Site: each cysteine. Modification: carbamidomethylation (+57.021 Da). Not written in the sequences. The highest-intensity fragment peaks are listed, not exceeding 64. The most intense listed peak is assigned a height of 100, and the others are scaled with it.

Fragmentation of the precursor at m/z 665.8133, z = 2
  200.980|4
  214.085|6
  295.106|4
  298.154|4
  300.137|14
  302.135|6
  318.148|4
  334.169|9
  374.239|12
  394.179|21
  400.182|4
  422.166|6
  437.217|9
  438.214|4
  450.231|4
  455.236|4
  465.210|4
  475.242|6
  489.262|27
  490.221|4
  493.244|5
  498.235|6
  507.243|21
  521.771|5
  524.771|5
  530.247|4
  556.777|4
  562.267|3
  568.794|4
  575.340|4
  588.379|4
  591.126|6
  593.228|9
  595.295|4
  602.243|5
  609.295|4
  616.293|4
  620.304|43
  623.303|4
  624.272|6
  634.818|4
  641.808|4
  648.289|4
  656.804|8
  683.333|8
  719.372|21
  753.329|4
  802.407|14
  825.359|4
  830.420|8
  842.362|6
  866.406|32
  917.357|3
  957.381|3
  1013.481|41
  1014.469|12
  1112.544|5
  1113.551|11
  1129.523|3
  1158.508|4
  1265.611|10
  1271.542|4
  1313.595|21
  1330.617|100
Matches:
#1 MSVFM[Oxidation]VMDLNK | almost certain
Modifications: oxidation on M5 | Monoisotopic mass: 1329.6131 Da | Error: -0.8 ppm | Bonds covered: 7 of 10 | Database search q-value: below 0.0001 | Source protein: V-type proton ATPase subunit a, Golgi isoform (STV1, P37296) | Location: 35-45 | Precursor neutral mass: 1329.612 Da
Peaks accounted for: 374.239 y3, 489.262 y4, 620.304 y5, 719.372 y6, 866.406 y7, 1013.481 y8, 507.243 y8++, 1112.544 y9, 556.777 y9++, 318.148 b3, 465.210 b4, 842.362 b7, 957.381 b8, 802.407 y7-CH4SO, 475.242 y8-CH4SO++, 498.235 y8-H2O++, 300.137 b3-H2O, 437.217 a4, 656.804 p-H2O++, 1330.617 p, 394.179 internal VFM[Oxidation], 493.244 internal VFM[Oxidation]V

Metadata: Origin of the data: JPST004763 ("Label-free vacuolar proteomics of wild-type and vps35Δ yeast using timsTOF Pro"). The biological material was derived from Saccharomyces cerevisiae. Sample conditions: strain: BY4741; material: isolated vacuoles; genotype: vps35 deletion; time: stationary phase. The protein sample was treated with trypsin for digestion. The experiment used timsTOF Pro as its mass spectrometer.